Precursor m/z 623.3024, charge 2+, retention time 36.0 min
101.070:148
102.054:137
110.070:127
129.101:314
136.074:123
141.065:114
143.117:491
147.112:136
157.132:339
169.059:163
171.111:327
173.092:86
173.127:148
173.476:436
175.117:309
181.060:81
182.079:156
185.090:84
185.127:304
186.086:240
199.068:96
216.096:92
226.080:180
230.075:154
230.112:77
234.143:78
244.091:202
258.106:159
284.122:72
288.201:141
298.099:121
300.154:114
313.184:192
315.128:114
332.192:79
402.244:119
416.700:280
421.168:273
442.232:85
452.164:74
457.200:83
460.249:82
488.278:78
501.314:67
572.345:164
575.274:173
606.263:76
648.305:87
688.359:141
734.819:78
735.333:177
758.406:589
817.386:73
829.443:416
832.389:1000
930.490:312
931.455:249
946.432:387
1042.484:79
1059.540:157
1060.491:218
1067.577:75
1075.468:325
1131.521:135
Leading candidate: AVENPSC[+57.0215]AEIR
Match probability: 90%
Modified residues: carbamidomethylation on C7 | Calculated monoisotopic mass: 1244.5819 Da | Precursor mass error: +6.7 ppm | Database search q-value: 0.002 | Order taken from the database: A1-V2, A8-E9
Peak assignments:
832.389 → y7+
143.117 → a2+
946.432 → y8+
171.111 → b2+
1075.468 → y9+
175.117 → y1+
416.700 → y7++
735.333 → y6+
288.201 → y2+
102.054 → imm E
300.154 → b3+
648.305 → y5+
488.278 → y4+

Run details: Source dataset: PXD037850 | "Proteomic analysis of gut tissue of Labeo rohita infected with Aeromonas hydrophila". Origin (species): Labeo rohita. Experimental condition: material: intestine tissue; treatment: vehicle (PBS injection); time: 48 hours post infection. Enzyme: trypsin. Instrument: Orbitrap Fusion; fragmentation: HCD.